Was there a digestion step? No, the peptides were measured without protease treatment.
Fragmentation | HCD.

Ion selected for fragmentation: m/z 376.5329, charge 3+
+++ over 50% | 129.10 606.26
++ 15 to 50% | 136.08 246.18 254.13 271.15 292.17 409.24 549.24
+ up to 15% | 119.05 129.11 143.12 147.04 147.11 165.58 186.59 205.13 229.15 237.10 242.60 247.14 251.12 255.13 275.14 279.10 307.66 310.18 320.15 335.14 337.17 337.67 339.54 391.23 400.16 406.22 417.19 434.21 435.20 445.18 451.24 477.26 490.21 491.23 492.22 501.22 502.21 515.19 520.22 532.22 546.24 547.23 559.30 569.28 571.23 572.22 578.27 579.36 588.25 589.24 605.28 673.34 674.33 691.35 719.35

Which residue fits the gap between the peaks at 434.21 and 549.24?
It works out to 115.03, which fits aspartate (D) (residue mass 115.03).

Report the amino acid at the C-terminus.
V (valine).

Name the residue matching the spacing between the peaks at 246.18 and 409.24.
Observed difference: 163.06. Matching residue: tyrosine (Y). Residue mass: 163.06.

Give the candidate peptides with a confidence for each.
#1 NRYDGIYKV: secure, 99%

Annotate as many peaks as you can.
imm. Y 136.08 | y3^2 205.13 | y2-17 229.15 | y2 246.18 | b2-17 254.13 | b2 271.15 | internal YD 279.10 | internal YK 292.17 | y3-18 391.23 | a3 406.22 | y3 409.24 | b3-17 417.19 | b3 434.21 | internal RYDG 492.22 | b4-17 532.22 | b4 549.24 | a5 578.27 | b5-18 588.25 | b5-17 589.24 | b5 606.26 | a6 691.35 | b6 719.35